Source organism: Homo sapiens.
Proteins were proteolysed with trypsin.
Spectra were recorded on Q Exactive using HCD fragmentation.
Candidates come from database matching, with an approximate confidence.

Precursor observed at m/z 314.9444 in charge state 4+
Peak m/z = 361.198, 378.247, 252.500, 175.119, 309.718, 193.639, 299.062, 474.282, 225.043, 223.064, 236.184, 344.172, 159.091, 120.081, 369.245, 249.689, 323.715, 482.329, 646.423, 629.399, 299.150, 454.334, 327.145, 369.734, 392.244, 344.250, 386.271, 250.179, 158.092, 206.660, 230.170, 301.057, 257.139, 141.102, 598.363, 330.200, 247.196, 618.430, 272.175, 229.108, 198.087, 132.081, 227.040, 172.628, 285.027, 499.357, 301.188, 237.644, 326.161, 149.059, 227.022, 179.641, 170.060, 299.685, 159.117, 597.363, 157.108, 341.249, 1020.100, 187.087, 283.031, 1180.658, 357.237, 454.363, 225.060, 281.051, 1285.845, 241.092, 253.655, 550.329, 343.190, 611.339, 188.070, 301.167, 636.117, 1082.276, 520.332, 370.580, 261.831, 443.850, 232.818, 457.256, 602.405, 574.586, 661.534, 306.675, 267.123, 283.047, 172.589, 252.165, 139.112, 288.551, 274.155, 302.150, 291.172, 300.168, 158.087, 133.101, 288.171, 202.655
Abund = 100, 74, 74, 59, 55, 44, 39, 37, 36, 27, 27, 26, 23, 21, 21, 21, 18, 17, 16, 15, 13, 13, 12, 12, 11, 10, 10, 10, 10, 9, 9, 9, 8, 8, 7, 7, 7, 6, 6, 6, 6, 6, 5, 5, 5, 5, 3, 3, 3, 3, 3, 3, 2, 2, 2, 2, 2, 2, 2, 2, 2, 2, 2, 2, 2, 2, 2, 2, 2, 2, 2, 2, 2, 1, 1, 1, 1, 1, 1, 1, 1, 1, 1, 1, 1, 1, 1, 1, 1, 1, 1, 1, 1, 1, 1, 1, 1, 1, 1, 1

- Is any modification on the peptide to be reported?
  Yes. Reportable: a TMT 6/10/11-plex tag on the N-terminus.

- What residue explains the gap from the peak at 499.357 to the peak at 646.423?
  Taking the difference yields 147.066, in agreement with phenylalanine (F), residue mass 147.068.

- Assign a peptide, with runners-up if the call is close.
  1) [TMT6plex]-RIFHLWR - near certain, 99%

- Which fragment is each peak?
  120.081 = immonium F, 157.108 = y1-H2O, 158.092 = y1-NH3, 159.091 = immonium W, 172.589 = y2-NH3++, 175.119 = y1, 193.639 = b1++, 230.170 = intact tag, 237.644 = y3++, 250.179 = b2++, 261.831 = b4+++, 272.175 = internal LW-CO, 291.172 = y6+++, 300.168 = internal LW, 323.715 = b3++, 343.190 = y2-H2O, 344.172 = y2-NH3, 361.198 = y2, 386.271 = b1, 392.244 = b4++, 457.256 = y3-NH3, 474.282 = y3, 482.329 = b2-NH3, 499.357 = b2, 611.339 = y4, 618.430 = a3, 629.399 = b3-NH3, 646.423 = b3

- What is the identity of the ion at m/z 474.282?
  The signal at m/z 474.282 corresponds to y3, namely the last 3 residues (LWR), charge 1+.